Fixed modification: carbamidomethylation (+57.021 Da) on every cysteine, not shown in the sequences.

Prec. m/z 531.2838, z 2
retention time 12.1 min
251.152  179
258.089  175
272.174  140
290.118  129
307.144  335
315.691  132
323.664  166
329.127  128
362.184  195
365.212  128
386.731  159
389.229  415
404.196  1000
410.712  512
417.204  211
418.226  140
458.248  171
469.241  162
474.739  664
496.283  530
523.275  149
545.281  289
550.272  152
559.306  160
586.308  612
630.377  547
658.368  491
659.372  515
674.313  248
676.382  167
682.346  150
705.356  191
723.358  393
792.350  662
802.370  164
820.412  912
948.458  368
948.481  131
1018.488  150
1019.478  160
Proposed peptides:
1. IGAPHT(-h2o)VPCK	very likely
Monoisotopic mass: 1060.5488 Da
Intensity explained: 56%
Bonds covered: 7 of 9
Measured neutral mass: 1060.553 Da
Residues the ladder does not order: G2-A3, C9-K10
Annotation: 307.144 (y2); 404.196 (y3); 586.308 (y5); 723.358 (y6); 362.184 (y6²⁺); 820.412 (y7); 410.712 (y7²⁺); 948.481 (y9); 474.739 (y9²⁺); 559.306 (b6); 658.368 (b7); 290.118 (y2-NH3); 705.356 (y6-H2O); 458.248 (b5-H2O); 630.377 (a7); 258.089 (int. PC); 674.313 (int. PHT(-h2o)VPC)

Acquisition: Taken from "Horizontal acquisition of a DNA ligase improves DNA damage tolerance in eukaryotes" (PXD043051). The sample was taken from Adineta vaga. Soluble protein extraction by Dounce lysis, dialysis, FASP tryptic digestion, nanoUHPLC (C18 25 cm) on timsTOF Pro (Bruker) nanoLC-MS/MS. Sample details: material: whole animal soluble protein extract. Protease: trypsin. Measurements were performed with timsTOF Pro as the instrument.